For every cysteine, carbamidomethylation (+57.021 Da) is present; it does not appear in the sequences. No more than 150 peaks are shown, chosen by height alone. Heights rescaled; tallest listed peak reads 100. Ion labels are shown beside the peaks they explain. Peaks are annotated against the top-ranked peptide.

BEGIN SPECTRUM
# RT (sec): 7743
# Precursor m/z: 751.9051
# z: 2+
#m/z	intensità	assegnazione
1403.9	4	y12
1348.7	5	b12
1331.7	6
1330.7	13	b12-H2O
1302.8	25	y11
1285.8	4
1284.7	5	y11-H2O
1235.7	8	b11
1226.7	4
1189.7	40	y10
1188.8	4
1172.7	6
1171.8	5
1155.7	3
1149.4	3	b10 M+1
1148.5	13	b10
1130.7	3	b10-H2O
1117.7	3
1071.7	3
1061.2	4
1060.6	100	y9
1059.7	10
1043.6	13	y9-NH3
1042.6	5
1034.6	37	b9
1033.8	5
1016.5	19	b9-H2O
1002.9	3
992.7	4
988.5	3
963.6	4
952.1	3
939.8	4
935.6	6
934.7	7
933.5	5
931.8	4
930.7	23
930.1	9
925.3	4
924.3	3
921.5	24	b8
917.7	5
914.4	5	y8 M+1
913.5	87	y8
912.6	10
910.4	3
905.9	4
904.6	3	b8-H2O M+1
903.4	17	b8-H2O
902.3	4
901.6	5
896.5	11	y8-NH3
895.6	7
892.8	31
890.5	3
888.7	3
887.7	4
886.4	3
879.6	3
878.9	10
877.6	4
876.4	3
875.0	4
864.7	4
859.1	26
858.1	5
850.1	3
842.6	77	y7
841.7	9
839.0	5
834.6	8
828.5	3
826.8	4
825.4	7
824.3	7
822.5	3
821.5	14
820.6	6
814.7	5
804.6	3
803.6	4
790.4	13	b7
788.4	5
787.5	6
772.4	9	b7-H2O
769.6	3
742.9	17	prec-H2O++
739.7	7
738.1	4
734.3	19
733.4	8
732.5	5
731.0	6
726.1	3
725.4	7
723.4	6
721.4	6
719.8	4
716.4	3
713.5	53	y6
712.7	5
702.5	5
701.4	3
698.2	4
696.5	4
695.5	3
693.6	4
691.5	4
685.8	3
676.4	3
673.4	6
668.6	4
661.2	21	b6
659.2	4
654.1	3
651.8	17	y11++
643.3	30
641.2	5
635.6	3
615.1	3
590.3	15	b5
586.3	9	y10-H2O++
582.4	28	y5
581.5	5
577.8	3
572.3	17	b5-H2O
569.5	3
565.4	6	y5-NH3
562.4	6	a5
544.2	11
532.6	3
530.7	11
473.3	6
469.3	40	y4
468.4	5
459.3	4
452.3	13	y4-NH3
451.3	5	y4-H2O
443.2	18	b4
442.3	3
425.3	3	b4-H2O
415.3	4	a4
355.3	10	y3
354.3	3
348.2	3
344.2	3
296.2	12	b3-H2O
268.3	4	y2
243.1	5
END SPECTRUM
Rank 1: VTLEFAEMLNSIK[+8.0142]
Reliability: very high
Other possibilities: none close
PTMs: a heavy SILAC label on K13; Precursor error: +1.0 ppm; Intensity explained: 58%; Backbone bonds with an ion: 12 of 12; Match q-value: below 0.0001; Protein: Alkylhydroperoxidase AhpD family protein (NWMN_2371, A0A0H3KIR5); Location: 85-97; Neutral mass: 1501.796 Da

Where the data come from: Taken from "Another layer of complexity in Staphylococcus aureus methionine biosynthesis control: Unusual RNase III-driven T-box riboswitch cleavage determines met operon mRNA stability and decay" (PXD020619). The specimen is from Staphylococcus aureus subsp. aureus str. Newman. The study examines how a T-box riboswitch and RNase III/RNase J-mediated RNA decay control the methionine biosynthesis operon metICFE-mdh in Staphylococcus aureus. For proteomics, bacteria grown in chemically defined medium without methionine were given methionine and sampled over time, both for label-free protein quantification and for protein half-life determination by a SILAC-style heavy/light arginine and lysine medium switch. The protease here was trypsin. Spectra were acquired by CID fragmentation. Fragment m/z values are accurate only to about 0.5.